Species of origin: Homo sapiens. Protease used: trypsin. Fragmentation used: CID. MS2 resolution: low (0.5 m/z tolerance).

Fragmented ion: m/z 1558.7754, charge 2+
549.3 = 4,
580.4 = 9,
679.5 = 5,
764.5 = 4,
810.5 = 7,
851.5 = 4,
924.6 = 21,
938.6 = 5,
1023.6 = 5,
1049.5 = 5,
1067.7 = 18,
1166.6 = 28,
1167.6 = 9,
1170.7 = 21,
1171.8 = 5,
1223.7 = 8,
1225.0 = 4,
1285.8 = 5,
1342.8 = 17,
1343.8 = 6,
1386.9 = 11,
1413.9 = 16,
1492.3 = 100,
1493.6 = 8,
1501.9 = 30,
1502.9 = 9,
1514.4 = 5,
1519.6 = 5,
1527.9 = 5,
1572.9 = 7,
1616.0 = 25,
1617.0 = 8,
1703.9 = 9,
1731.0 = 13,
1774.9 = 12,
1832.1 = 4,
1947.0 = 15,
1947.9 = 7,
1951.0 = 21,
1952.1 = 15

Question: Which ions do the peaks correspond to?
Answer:
580.4	y2
679.5	y3
810.5	y4
924.6	y5
1023.6	y6
1170.7	y7
1285.8	y8
1342.8	y9
1413.9	y10
1616.0	y12
1731.0	y13
1951.0	y15
549.3	b2
764.5	b4
851.5	b5
938.6	b6
1067.7	b7
1166.6	b8
1223.7	b9
1386.9	b10
1501.9	b11
1572.9	b12
1703.9	b13
1774.9	b14
1832.1	b15
1947.0	b16
1527.9	y11-17
1167.6	b8 13C
1171.8	y7 13C
1343.8	y9 13C
1502.9	b11 13C
1617.0	y12 13C
1947.9	b16 13C
1952.1	y15 13C

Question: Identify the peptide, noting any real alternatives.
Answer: [+304.2071]-IMQSSSEVGYDAMAGDFVNMVEK[+304.2071]
ID confidence: near certain, 99%
Alternatives: -

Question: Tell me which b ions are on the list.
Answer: b2, b4, b5, b6, b7, b8, b9, b10, b11, b12, b13, b14, b15 and b16.

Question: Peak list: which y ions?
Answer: y2, y3, y4, y5, y6, y7, y8, y9, y10, y12, y13 and y15.

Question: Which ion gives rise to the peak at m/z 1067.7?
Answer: Identity of m/z 1067.7: b7 - the first 7 residues (IMQSSSE), charge 1+.